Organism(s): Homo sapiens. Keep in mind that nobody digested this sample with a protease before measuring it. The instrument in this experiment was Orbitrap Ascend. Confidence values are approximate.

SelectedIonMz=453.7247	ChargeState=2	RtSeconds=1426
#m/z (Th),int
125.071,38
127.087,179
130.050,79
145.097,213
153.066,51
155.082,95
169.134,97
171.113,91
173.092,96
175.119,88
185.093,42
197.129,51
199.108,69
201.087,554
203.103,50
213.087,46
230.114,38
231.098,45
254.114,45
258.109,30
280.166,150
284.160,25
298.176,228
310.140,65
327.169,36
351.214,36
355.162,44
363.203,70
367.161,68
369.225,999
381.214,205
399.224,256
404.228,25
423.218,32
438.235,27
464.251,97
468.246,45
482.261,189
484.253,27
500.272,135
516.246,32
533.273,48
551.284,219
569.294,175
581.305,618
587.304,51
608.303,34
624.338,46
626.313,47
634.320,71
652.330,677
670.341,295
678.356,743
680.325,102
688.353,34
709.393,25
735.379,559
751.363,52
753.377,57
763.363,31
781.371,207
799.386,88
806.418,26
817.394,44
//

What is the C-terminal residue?
Alanine [A].

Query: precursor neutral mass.
By the relation M = (m/z − 1.00728) × 2, M is 905.435 Da.

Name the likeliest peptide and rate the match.
TPVTTSTEA (confidence 98%)

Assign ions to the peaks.
171.11 -> a2, 199.11 -> b2, 201.09 -> y2-H2O, 280.17 -> b3-H2O, 298.18 -> b3, 381.21 -> b4-H2O, 399.22 -> b4, 482.26 -> b5-H2O, 500.27 -> b5, 569.29 -> b6-H2O, 587.30 -> b6, 670.34 -> b7-H2O, 688.35 -> b7, 799.39 -> b8-H2O, 817.39 -> b8
Apparently also in the isolation window: TAGPPDPPR, 2+, precursor 454.24. Ions: 173.09 -> b2, 175.12 -> y1, 230.11 -> b3, 327.17 -> b4, 369.23 -> y3, 484.25 -> y4, 581.31 -> y5, 678.36 -> y6, 735.38 -> y7, 806.42 -> y8